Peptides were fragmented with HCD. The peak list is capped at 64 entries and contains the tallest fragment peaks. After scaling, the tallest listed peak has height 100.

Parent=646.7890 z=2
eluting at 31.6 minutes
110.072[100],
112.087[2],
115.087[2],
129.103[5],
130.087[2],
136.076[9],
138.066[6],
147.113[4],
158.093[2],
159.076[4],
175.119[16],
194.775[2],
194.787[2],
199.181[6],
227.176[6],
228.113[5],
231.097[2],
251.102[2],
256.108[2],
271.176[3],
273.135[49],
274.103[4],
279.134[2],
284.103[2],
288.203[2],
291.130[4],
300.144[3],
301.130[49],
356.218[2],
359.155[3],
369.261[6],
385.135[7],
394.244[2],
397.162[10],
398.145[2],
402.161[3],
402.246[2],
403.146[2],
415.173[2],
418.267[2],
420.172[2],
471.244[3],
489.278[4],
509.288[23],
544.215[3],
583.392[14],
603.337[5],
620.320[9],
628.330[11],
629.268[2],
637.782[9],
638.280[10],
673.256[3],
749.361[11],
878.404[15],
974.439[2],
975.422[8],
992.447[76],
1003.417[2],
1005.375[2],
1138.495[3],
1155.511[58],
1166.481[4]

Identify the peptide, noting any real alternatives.
1. HYNEEMSNLR: high, 99%

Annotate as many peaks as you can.
175.12 is y1+, 288.20 is y2+, 402.25 is y3+, 489.28 is y4+, 620.32 is y5+, 749.36 is y6+, 878.40 is y7+, 992.45 is y8+, 1155.51 is y9+, 301.13 is b2+, 415.17 is b3+, 544.22 is b4+, 673.26 is b5+, 1005.38 is b8+, 158.09 is y1-NH3+, 271.18 is y2-NH3+, 974.44 is y8-H2O+, 975.42 is y8-NH3+, 1138.50 is y9-NH3+, 397.16 is b3-H2O+, 398.15 is b3-NH3+, 273.14 is a2+, 637.78 is parent-H2O++, 638.28 is parent-NH3++, 110.07 is immonium H, 112.09 is immonium R-NH3, 136.08 is immonium Y

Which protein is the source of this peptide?
Desmoplakin (DSP, P15924), residues 1198 to 1207.

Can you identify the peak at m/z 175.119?
m/z 175.119 is y1+: the last residue (R), charge 1+.